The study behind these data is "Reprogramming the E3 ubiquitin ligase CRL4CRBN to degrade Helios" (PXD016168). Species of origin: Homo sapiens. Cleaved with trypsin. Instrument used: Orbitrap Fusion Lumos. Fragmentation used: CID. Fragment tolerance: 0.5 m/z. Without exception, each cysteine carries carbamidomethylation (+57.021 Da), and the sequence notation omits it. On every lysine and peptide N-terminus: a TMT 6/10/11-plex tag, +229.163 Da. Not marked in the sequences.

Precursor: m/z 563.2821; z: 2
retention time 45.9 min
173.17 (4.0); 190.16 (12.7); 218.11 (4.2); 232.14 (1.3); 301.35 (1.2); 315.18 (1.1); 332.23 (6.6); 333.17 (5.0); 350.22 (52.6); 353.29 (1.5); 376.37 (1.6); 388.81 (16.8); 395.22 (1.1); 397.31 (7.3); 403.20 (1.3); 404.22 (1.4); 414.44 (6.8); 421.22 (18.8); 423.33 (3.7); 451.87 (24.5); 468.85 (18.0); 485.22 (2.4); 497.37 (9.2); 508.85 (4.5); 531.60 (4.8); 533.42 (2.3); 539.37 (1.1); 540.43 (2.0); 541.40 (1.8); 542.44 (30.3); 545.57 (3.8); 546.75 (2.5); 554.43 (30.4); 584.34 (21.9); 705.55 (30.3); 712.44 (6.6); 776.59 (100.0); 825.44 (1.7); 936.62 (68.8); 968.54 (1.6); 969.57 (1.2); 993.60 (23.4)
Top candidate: ALQYACGN, confident
Modifications: only the fixed ones
Theoretical neutral mass: 1124.5487 Da
Error: +0.8 ppm
Share of listed intensity explained: 76%
Cleavages seen: 7 of 7
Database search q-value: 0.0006
Taxon: Homo sapiens
Precursor neutral mass: 1124.550 Da
Peptide ends: one end was not made by the enzyme
Interpreted peaks: 776.59 is b5; 936.62 is b6; 350.22 is y3; 554.43 is p-H2O^2+; 542.44 is b3; 705.55 is b4; 993.60 is b7; 584.34 is y5; 421.22 is y4; 190.16 is y2; 414.44 is b2; 332.23 is y3-H2O; 712.44 is y6; 173.17 is y2-NH3; 301.35 is b1